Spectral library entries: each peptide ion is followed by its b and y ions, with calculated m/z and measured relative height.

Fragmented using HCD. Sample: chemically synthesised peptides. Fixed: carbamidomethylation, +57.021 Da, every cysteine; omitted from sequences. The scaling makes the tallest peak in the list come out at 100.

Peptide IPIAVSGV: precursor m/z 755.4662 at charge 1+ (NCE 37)
118.086(4) y1
175.108(4) y2
211.144(100) b2
262.140(16) y3
324.228(26) b3
361.208(2) y4
395.265(72) b4
432.245(3) y5
494.334(8) b5
581.366(2) b6
642.382(5) y7

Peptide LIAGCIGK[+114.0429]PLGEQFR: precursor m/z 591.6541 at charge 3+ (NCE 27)
175.119(3) y1
227.175(25) b2
298.213(4) b3
322.187(2) y2
375.201(1) y6 2+
423.727(18) y7 2+
450.246(5) y3
515.265(3) b5
544.796(5) y8 2+
573.307(7) y9 2+
579.289(3) y4
628.349(2) b6
629.849(7) y10 2+
636.310(29) y5
709.864(6) y11 2+
738.375(11) y12 2+
749.394(7) y6
773.893(73) y13 2+
830.435(11) y14 2+
846.447(100) y7
927.508(5) b8
1088.585(5) y8
1145.606(18) y9
1258.690(3) y10

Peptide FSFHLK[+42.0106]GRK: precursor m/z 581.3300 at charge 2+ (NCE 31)
147.113(5) y1
235.108(17) b2
303.214(2) y2
360.235(24) y3
390.746(100) y6 2+
464.280(71) y7 2+
507.796(72) y8 2+
508.277(33) b8 2+
519.235(23) b4
530.341(58) y4
632.319(14) b5
643.425(93) y5
780.484(57) y6
802.425(9) b6
859.446(1) b7
927.552(20) y7
1014.584(7) y8
1015.547(3) b8

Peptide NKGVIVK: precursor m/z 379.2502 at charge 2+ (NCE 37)
147.113(100) y1
243.145(23) b2
246.181(64) y2
300.167(16) b3
359.265(15) y3
399.235(38) b4
458.334(4) y4
512.319(14) b5
515.355(41) y5
643.450(12) y6

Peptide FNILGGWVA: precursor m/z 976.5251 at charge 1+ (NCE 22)
375.203(14) y3
488.287(11) b4
545.308(7) b5
602.330(18) y6
788.409(62) b7
887.477(100) b8

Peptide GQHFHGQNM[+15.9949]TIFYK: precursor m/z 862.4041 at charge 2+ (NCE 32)
147.113(55) y1
186.087(7) b2
310.176(79) y2
323.146(100) b3
453.702(11) b8 2+
457.245(68) y3
470.215(54) b4
527.220(27) b9 2+
559.271(6) y9 2+
570.329(16) y4
577.743(48) b10 2+
607.274(24) b5
627.800(8) y10 2+
634.285(25) b11 2+
664.295(13) b6
671.376(13) y5
769.864(11) y12 2+
792.354(17) b7
818.412(6) y6
906.397(15) b8
932.455(8) y7
1117.535(17) y9
1254.594(25) y10
1267.564(13) b11
1401.662(10) y11

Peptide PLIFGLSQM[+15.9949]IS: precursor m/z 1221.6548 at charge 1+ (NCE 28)
211.144(32) b2
219.134(3) y2
324.228(43) b3
366.169(18) y3
471.297(21) b4
494.228(12) y4
528.318(79) b5
581.260(13) y5
641.402(100) b6
694.344(9) y6
728.434(48) b7
751.365(22) y7
856.493(59) b8
898.434(42) y8
1003.528(96) b9
1011.518(16) y9
1116.612(85) b10

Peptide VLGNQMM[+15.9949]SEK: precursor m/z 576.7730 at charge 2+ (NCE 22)
147.113(3) y1
213.160(52) b2
270.181(5) b3
363.187(7) y3
384.224(3) b4
470.697(21) y8 2+
510.223(5) y4
512.283(3) b5
527.239(45) y9 2+
641.263(12) y5
769.322(7) y6
883.365(7) y7
940.386(100) y8
1053.470(5) y9

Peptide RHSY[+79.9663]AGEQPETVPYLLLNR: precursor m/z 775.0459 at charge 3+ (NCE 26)
175.119(1) y1
402.246(4) y3
441.169(2) b7 2+
444.769(20) y7 2+
494.303(2) y8 2+
505.198(28) b8 2+
515.330(4) y4
553.724(1) b9 2+
618.246(14) b10 2+
628.414(2) y5
657.874(22) y11 2+
668.770(11) b11 2+
718.304(7) b12 2+
791.477(3) y6
881.330(11) b7
888.530(100) y7
987.599(8) y8
1009.389(49) b8
1088.646(12) y9
1217.689(2) y10
1314.742(16) y11
1435.600(4) b12

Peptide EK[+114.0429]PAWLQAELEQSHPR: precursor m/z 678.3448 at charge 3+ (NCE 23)
175.119(2) y1
272.172(11) y2
372.188(18) b2
409.231(4) y3
420.224(1) b6 2+
433.728(2) y7 2+
484.253(1) b7 2+
496.263(2) y4
519.772(2) b8 2+
533.767(7) y9 2+
584.293(2) b9 2+
597.797(2) y10 2+
624.321(4) y5
640.835(4) b10 2+
654.339(6) y11 2+
726.357(2) b5
747.378(5) y12 2+
753.364(6) y6
782.897(2) y13 2+
831.423(100) y14 2+
866.448(4) y7
881.431(2) b14 2+
995.490(5) y8
1066.528(4) y9

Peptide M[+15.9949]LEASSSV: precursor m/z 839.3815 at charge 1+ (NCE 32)
205.118(5) y2
261.127(80) b2
292.150(3) y3
379.182(3) y4
390.169(100) b3
450.219(2) y5
461.206(34) b4
548.238(10) b5
579.262(3) y6
635.271(2) b6

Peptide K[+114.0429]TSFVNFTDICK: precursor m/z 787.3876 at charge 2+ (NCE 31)
147.113(13) y1
307.143(57) y2
344.193(28) b2
420.228(28) y3
431.225(14) b3
535.254(17) y4
578.293(16) b4
636.302(28) y5
677.362(23) b5
783.371(28) y6
791.405(9) b6
897.413(58) y7
938.473(6) b7
996.482(43) y8
1039.521(4) b8
1143.550(23) y9
1154.548(10) b9
1230.582(100) y10
1331.630(26) y11